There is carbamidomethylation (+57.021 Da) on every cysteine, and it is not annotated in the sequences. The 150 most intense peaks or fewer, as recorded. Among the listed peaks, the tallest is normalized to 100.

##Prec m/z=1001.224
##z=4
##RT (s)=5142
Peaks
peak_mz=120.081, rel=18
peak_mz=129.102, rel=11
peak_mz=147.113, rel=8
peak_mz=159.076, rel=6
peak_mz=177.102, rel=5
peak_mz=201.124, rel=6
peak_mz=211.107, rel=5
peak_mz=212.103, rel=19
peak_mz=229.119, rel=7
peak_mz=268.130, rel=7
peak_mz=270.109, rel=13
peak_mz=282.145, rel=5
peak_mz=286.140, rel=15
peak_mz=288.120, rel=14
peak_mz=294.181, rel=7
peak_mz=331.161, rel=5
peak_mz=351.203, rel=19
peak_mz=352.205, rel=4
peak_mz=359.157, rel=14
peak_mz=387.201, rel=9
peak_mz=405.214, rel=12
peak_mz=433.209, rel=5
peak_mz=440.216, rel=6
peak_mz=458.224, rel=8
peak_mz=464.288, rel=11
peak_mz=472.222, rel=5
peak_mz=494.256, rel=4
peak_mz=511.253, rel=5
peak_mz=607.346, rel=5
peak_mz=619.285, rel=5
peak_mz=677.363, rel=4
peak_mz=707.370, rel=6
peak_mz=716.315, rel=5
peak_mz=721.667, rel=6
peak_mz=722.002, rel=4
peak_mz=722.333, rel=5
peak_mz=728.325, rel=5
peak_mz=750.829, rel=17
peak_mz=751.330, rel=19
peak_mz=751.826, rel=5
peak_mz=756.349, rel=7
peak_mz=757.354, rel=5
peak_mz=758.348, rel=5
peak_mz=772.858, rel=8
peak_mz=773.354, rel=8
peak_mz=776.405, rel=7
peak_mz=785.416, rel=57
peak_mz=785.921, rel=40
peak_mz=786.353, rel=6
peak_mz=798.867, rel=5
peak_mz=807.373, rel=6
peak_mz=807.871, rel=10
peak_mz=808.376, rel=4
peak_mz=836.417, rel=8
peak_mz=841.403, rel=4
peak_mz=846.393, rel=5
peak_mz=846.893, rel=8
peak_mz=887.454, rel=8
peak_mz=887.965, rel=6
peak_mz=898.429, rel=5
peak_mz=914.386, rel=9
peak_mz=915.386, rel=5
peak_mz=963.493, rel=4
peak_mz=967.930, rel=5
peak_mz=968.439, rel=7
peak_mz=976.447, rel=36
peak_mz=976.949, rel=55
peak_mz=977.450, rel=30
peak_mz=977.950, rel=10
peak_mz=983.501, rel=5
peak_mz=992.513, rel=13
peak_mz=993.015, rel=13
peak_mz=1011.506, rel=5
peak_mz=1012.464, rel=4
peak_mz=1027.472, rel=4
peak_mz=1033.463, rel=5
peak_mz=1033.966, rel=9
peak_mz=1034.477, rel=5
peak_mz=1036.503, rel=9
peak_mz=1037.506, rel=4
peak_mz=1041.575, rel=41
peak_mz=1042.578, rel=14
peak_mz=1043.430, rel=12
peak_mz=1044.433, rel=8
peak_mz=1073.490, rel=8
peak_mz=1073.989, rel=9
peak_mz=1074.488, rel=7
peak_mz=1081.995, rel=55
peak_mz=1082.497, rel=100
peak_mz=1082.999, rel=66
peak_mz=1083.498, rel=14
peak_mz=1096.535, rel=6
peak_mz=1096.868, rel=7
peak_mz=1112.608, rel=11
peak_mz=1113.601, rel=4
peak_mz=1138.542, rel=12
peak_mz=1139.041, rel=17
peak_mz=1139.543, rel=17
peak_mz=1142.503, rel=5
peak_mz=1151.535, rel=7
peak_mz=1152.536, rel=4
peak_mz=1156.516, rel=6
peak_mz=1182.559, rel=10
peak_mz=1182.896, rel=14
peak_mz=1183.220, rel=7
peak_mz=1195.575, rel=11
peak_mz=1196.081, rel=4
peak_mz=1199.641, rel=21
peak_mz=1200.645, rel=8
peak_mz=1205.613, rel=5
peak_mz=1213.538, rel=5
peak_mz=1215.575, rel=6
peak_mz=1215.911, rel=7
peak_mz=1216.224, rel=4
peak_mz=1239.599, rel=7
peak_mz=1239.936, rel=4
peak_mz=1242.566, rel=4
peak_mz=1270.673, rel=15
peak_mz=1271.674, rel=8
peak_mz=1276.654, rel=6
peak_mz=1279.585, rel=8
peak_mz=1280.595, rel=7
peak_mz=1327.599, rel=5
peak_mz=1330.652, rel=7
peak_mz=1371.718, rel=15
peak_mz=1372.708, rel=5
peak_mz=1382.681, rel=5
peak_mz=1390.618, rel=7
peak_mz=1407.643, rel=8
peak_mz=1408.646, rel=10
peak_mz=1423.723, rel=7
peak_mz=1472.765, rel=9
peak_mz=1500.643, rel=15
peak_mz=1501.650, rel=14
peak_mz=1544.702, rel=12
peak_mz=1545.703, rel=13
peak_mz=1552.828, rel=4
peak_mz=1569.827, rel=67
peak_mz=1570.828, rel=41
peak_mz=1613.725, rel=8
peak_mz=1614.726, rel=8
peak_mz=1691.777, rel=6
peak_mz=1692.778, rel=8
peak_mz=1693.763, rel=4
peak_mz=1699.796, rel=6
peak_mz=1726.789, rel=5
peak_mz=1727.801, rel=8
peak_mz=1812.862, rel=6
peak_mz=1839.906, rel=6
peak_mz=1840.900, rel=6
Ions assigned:
y1 +K	147.113
y2 +F	294.181
y3 +G	351.203
y4 +I	464.288
y6 +NE	707.370
y7 +E	836.417
y9 +AE	1036.503
y10 +D	1151.535
y11 +Q	1279.585
y12 +Q	1407.643
y13 +H	1544.702
y13++	772.858
y14 +F	1691.777
y14++	846.393
y16++ +PY	976.447
y17++ +N	1033.463
y18++ +P	1081.995
y18+++	721.667
y19++ +L	1138.542
b2 +AS	159.076
b3 +E	288.120
b4 +A	359.157
b5 +V	458.224
b7 +EE	716.315
b12	1242.566
b14 +EE	1500.643
b14++	750.829
b15 +L	1613.725
b15++	807.373
b16 +L	1726.789
b17 +L	1839.906
y1-H2O	129.102
y12-NH3	1390.618
y16-NH3++	967.930
y18-NH3++	1073.490
y29-NH3++	1699.796
b3-H2O	270.109
b5-H2O	440.216
b15-NH3++	798.867
a4	331.161
internal PNPY	472.222
internal PNPYF	619.285
internal PRSEEE	728.325
internal PNPYFH	756.349
imm. F	120.081
y3 M+1	352.205
y18+++ M+1	722.002
y18+++ M+2	722.333
b14++ M+1	751.330
b14++ M+2	751.826
internal PNPYFH M+1	757.354
y13++ M+1	773.354
b15++ M+1	807.871
b15++ M+2	808.376
y14++ M+1	846.893
y16-NH3++ M+1	968.439
y16++ M+1	976.949
y16++ M+2	977.450
y16++ M+3	977.950
y17++ M+1	1033.966
y17++ M+2	1034.477
y9 M+1	1037.506
y18-NH3++ M+1	1073.989
y18-NH3++ M+2	1074.488
y18++ M+1	1082.497
y18++ M+2	1082.999
y18++ M+3	1083.498
y19++ M+1	1139.041
y19++ M+2	1139.543
y10 M+1	1152.536
y11 M+1	1280.595
y12 M+1	1408.646
b14 M+1	1501.650
y13 M+1	1545.703
b15 M+1	1614.726
y14 M+1	1692.778
b16 M+1	1727.801
b17 M+1	1840.900
Top hit: ASEAVEEGPRSEEELLLPNPYFHQQDAEENEIGFK
P(correct): 0.99
Competing matches: none close
Mods: none; Molecular formula: C175H261N45O63; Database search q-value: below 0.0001; Species: Toxoplasma gondii; Order not shown by the fragments: A1-S2, G8-E12, P20-Y21, A27-E28, N30-E31
Another precursor seems to contribute: EVGFPTTASAPHSILEAFK/2 at m/z 1001.52, with b2 229.119, b3 286.140, b4 433.209, y5 607.346, y9 1041.575, y10 1112.608, b12 1195.575, y11 1199.641, y15 1569.827

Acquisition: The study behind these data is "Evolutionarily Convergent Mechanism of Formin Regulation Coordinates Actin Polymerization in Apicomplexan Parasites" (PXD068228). Origin (species): Toxoplasma gondii ME49. Sample conditions: strain: ME49; extract: in-gel tryptic digest. Cleavage enzyme: trypsin. The experiment used Orbitrap Eclipse as its mass spectrometer.